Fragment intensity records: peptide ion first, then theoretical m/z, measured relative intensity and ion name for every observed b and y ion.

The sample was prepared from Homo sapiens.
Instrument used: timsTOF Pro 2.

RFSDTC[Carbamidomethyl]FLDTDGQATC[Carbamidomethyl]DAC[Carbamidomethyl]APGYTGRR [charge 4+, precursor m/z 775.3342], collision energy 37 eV
304.177 ... 12 = b2, 384.161 ... 73 = b6^2, 391.209 ... 87 = b3,
403.717 ... 49 = y7^2, 457.695 ... 87 = b7^2, 506.236 ... 94 = b4,
554.769 ... 47 = y10^2, 607.283 ... 100 = b5, 612.283 ... 27 = y11^2,
622.274 ... 86 = b10^2, 692.298 ... 64 = y12^2, 708.298 ... 39 = b12^2,
742.822 ... 46 = y13^2, 767.314 ... 60 = b6, 778.341 ... 12 = y14^2,
807.846 ... 26 = b14^2, 842.370 ... 27 = y15^2, 870.881 ... 82 = y16^2,
877.464 ... 30 = y8, 914.383 ... 73 = b7, 928.394 ... 46 = y17^2,
978.918 ... 41 = y18^2, 1027.467 ... 51 = b8, 1036.431 ... 95 = y19^2,
1037.495 ... 12 = y9, 1092.974 ... 55 = y20^2, 1108.532 ... 11 = y10,
1142.494 ... 27 = b9, 1243.541 ... 24 = b10, 1358.568 ... 22 = b11

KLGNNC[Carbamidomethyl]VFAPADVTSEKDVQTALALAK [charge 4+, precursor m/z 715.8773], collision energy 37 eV
331.234 ... 33 = y3, 344.166 ... 51 = b6^2, 402.271 ... 38 = y4,
413.251 ... 35 = b4, 467.234 ... 74 = b8^2, 515.355 ... 86 = y5,
527.294 ... 50 = b5, 579.348 ... 45 = y11^2, 586.392 ... 25 = y6,
586.798 ... 30 = b11^2, 687.324 ... 49 = b6, 687.385 ... 100 = y13^2,
687.440 ... 74 = y7, 737.909 ... 62 = y14^2, 786.393 ... 38 = b7,
787.443 ... 26 = y15^2, 844.957 ... 74 = y16^2, 880.475 ... 70 = y17^2,
914.567 ... 50 = y9, 916.454 ... 33 = b17^2, 929.002 ... 60 = y18^2,
933.461 ... 31 = b8, 964.520 ... 13 = y19^2, 973.967 ... 95 = b18^2,
1004.498 ... 48 = b9, 1029.594 ... 27 = y10, 1038.055 ... 79 = y20^2,
1157.689 ... 15 = y11, 1287.615 ... 38 = b12, 1474.811 ... 65 = y14,
1573.880 ... 73 = y15

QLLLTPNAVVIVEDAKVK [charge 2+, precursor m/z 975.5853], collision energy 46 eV
242.150 ... 25 = b2, 355.234 ... 25 = b3, 445.313 ... 75 = y4,
468.318 ... 100 = b4, 569.366 ... 27 = b5, 788.451 ... 23 = y7,
1099.672 ... 21 = y10, 1381.805 ... 62 = y13, 1482.853 ... 23 = y14,
1595.937 ... 58 = y15

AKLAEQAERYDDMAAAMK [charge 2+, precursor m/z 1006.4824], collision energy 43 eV
278.153 ... 92 = y2, 349.190 ... 90 = y3, 420.228 ... 20 = y4,
622.305 ... 24 = y6, 841.441 ... 41 = b8, 997.543 ... 45 = b9,
1390.660 ... 100 = b12